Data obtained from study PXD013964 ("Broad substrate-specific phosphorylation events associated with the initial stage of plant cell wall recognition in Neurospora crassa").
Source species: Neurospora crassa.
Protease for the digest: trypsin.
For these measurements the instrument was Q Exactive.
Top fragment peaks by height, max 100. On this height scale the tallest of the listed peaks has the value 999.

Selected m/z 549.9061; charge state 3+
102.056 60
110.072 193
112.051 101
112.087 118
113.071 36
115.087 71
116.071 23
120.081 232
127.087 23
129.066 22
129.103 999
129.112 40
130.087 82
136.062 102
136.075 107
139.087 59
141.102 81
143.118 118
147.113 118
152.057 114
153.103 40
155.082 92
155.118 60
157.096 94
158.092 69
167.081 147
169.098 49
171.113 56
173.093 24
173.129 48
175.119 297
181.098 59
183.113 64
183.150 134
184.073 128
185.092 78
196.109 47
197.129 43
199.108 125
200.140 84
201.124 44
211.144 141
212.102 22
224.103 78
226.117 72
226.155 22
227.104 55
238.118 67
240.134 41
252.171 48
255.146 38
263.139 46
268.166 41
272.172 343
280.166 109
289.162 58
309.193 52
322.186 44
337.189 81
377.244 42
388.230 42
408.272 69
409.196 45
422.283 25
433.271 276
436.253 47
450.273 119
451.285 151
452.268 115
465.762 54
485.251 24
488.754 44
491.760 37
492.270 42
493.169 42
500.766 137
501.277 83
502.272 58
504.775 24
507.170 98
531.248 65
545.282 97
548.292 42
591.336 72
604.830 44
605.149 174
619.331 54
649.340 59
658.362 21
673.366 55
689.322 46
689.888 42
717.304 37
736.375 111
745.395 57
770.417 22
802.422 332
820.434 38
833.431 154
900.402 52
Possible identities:
* RS(+79.97)S(+79.97)GGPLPSFNVGGR	99%
PTMs: phosphorylation on S2 and phosphorylation on S3 | Formula: C63H104N22O26P2 | Calculated mass: 1646.6967 Da | Mass error: -0.2 ppm | Share of listed intensity explained: 17% | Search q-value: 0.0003 | From protein: Na/H antiporter (NCU01724, Q1K4T7) | Protein positions: 482-496 | Protein's organism: Neurospora crassa
Fragment annotation: 112.087 imm. R-NH3 | 120.081 imm. F | 129.112 a1 | 158.092 y1-NH3 | 175.119 y1 | 289.162 y3 | 388.230 y4 | 485.251 y5-NH3 | 502.272 y5 | 507.170 b5-H3PO4 | 605.149 b5 | 649.340 y6 | 717.304 b7-H3PO4 | 736.375 y7 | 833.431 y8